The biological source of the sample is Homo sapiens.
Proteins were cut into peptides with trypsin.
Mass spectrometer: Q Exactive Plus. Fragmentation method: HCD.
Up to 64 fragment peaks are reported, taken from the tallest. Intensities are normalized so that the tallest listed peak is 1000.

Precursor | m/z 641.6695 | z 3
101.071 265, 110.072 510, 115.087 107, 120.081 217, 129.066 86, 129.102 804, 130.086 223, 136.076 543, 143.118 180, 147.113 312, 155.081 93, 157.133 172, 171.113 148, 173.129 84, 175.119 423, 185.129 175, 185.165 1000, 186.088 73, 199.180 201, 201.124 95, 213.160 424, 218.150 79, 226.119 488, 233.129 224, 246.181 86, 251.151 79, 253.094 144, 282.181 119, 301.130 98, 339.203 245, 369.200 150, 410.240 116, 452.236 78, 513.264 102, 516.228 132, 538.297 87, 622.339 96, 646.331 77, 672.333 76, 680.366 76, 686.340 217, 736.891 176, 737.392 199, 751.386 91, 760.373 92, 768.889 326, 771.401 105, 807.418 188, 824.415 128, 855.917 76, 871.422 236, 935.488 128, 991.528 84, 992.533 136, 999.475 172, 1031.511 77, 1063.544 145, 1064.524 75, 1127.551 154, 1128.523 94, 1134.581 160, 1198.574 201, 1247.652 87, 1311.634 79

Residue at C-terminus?
Arginine, written R.

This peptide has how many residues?
Residues: 18.

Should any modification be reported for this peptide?
Yes. What should be reported: oxidation on M15.

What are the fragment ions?
a2 = 185.165, immonium H = 110.072, b2 = 213.160, y1 = 175.119, y14²⁺ = 768.889, immonium Q = 101.071, int(PQL) = 339.203, y8 = 871.422, y6 = 686.340, y11 = 1198.574, y14-CH4SO²⁺ isotope = 737.392, y8-CH4SO = 807.418, y14-CH4SO²⁺ = 736.891, y9 = 999.475, y11-CH4SO = 1134.581, y3 = 369.200, y10-CH4SO = 1063.544, b3-H2O = 282.181, int(PQLA) = 410.240, y6-CH4SO = 622.339, y14-NH3²⁺ = 760.373, int(PQLAQ) = 538.297, y12-CH4SO = 1247.652, y4-CH4SO = 452.236, y16²⁺ = 855.917

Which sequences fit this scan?
VLSSPQLAQQGQGLM(ox)GHR [0.99]

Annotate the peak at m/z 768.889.
You are looking at y14²⁺ at m/z 768.889, which corresponds to the last 14 residues (PQLAQQGQGLMGHR), charge 2+.